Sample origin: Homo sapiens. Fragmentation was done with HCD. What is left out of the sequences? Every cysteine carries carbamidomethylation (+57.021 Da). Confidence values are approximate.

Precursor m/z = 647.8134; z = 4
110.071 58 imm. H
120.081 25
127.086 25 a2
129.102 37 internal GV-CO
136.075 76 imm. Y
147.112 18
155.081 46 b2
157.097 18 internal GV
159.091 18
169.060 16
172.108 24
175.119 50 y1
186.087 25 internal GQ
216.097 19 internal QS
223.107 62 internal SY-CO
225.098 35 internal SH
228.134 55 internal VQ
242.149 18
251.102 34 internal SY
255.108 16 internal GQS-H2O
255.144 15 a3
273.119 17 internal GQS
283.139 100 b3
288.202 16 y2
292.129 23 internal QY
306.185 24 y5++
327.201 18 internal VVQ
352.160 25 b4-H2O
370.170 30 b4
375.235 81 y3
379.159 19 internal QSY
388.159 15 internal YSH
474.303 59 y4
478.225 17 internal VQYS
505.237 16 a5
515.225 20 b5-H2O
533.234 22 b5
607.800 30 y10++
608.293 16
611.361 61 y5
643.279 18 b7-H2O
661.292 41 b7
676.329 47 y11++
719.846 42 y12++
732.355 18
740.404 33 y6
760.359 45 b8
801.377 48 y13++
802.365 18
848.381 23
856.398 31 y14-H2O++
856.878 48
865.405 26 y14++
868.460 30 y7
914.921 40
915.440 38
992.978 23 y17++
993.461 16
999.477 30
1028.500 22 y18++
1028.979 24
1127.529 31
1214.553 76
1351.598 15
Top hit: PGQSYAGVVQYSHSQMQEHVSLR
Confidence: confident
Alternatives: none in contention
Mods: none
Theoretical neutral mass: 2587.2238 Da
Matched intensity: 75%
Backbone bonds with an ion: 19 of 22
From protein: Collagen alpha-1(VI) chain (COL6A1, P12109)
Protein positions: 655-677
Species: Homo sapiens
Measured neutral mass: 2587.224 Da